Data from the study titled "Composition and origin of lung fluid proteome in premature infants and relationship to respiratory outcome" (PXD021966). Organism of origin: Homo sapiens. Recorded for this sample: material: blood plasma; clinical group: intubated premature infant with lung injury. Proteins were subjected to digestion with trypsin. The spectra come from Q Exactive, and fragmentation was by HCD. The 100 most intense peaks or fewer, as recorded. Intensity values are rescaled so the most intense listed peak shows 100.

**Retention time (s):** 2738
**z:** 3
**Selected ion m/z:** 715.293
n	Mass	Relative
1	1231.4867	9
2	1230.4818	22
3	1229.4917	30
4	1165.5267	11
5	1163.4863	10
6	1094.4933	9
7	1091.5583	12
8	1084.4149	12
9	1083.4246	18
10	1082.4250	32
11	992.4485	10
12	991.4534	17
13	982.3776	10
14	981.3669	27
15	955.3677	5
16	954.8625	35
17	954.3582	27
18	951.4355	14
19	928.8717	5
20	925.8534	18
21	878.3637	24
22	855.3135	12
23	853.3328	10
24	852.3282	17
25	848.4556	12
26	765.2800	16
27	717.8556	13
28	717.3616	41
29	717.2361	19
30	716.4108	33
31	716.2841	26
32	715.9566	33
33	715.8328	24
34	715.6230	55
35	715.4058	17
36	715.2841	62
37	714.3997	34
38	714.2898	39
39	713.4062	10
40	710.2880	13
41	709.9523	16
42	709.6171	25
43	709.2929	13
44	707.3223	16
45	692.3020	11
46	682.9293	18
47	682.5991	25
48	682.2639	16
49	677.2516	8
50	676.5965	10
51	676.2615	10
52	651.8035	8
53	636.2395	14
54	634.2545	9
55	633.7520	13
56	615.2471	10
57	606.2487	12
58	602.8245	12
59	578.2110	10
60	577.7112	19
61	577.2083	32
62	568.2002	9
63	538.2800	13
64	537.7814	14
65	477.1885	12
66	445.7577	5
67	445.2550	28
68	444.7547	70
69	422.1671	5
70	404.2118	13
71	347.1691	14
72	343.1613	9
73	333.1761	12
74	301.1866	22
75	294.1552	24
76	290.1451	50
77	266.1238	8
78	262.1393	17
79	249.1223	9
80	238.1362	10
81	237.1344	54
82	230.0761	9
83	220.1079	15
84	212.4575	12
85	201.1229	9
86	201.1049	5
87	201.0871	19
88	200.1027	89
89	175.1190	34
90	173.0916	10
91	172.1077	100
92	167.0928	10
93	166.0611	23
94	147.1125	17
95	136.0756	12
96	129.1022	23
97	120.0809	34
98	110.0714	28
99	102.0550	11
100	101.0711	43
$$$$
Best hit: VHTEC[Carbamidomethyl]C[Carbamidomethyl]H[Carbamidomethyl]GDLLEC[Carbamidomethyl]ADDR [uncertain, 60%]; else VHTE[Carbamidomethyl]C[Carbamidomethyl]C[Carbamidomethyl]HGDLLEC[Carbamidomethyl]ADDR [outside chance, 15%]
The fragments leave the site open.
Identified fragments, assuming the first: 102.0550 is immonium E; 110.0714 is immonium H; 175.1190 is y1+; 237.1344 is b2+; 238.1362 is b2+ 13C; 290.1451 is y2+; 568.2002 is b9-H2O++; 577.2083 is b9++; 577.7112 is b9++ 13C; 578.2110 is b9++ 13C2; 633.7520 is b10++; 634.2545 is b10++ 13C; 636.2395 is y5+; 682.2639 is y16+++; 682.5991 is y16+++ 13C; 682.9293 is y16+++ 13C2; 709.2929 is precursor-H2O+++; 709.6171 is precursor-NH3+++; 709.9523 is precursor-NH3+++ 13C; 710.2880 is precursor-NH3+++ 13C2; 765.2800 is y6+; 878.3637 is y7+; 954.3582 is y15++; 954.8625 is y15++ 13C; 955.3677 is y15++ 13C2; 981.3669 is b7+; 982.3776 is b7+ 13C; 991.4534 is y8+; 992.4485 is y8+ 13C; 1163.4863 is y10+